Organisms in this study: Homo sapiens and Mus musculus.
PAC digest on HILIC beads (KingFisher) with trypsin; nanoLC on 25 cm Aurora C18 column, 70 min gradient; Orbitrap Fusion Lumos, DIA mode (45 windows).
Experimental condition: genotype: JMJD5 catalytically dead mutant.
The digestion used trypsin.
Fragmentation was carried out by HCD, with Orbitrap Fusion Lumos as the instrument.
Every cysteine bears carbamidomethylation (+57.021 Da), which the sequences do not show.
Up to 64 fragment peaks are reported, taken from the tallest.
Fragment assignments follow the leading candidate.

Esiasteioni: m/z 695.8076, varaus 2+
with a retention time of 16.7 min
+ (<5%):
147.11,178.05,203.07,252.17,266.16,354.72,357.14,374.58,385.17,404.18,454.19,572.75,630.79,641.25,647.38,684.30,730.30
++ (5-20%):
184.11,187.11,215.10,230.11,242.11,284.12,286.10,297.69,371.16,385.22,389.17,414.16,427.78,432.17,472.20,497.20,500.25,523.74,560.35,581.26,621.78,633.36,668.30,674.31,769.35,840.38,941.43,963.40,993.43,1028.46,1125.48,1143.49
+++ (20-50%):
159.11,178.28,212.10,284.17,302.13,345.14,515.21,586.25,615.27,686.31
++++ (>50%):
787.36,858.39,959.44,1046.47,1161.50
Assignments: 147.11 (y1), 284.17 (y2), 385.22 (y3), 500.25 (y4), 615.27 (y5), 686.31 (y6), 787.36 (y7), 858.39 (y8), 959.44 (y9), 1046.47 (y10), 523.74 (y10^2), 1161.50 (y11), 581.26 (y11^2), 630.79 (y12^2), 230.11 (b2), 345.14 (b3), 432.17 (b4), 266.16 (y2-H2O), 668.30 (y6-H2O), 769.35 (y7-H2O), 840.38 (y8-H2O), 941.43 (y9-H2O), 1028.46 (y10-H2O), 1143.49 (y11-H2O), 621.78 (y12-H2O^2), 212.10 (b2-H2O), 414.16 (b4-H2O), 515.21 (b5-H2O), 586.25 (b6-H2O), 404.18 (a4), 187.11 (internal-VD-CO), 203.07 (internal-DS), 215.10 (internal-VD), 284.12 (internal-VDS-H2O), 302.13 (internal-VDS)
Suggested sequence: [+43.0058]-SVDSTATADDTHK 0.90
Elemental formula: C54H87N17O26 | Precursor error: -0.1 ppm | Matched intensity: 79% | Source protein: Erbin (ERBIN, Q96RT1) | Position in protein: 747-759 | Taxon: Homo sapiens | Observed mass: 1389.601 Da | Order taken from the database: none